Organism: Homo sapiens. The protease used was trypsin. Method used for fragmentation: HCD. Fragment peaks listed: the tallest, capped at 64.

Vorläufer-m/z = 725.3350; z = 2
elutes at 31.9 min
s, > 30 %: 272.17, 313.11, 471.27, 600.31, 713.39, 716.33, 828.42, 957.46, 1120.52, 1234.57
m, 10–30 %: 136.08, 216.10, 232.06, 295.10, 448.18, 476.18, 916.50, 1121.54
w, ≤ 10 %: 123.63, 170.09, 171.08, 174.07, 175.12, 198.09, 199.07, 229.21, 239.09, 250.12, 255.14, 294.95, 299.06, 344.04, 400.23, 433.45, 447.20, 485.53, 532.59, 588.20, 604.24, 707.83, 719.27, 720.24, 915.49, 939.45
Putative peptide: QSNYEDLEAQPR
How sure: 0.99
Alternatives: -
Modified residues: none | Monoisotopic mass: 1448.6532 Da | Bonds covered: 10 of 11 | Protein match: Solute carrier family 35 member D3 (SLC35D3, Q5M8T2) | Position in protein: 308-319 | Protein's organism: Homo sapiens | Neutral mass: 1448.655 Da | Stretches of unproven order: Q1-S2
Peak annotations: 175.12 -> y1; 272.17 -> y2; 400.23 -> y3; 471.27 -> y4; 600.31 -> y5; 713.39 -> y6; 828.42 -> y7; 957.46 -> y8; 1120.52 -> y9; 1234.57 -> y10; 216.10 -> b2; 255.14 -> y2-NH3; 939.45 -> y8-H2O; 198.09 -> b2-H2O; 199.07 -> b2-NH3; 313.11 -> b3-NH3; 476.18 -> b4-NH3; 604.24 -> b5-H2O; 719.27 -> b6-H2O; 720.24 -> b6-NH3; 716.33 -> p-H2O(2+); 136.08 -> Y immonium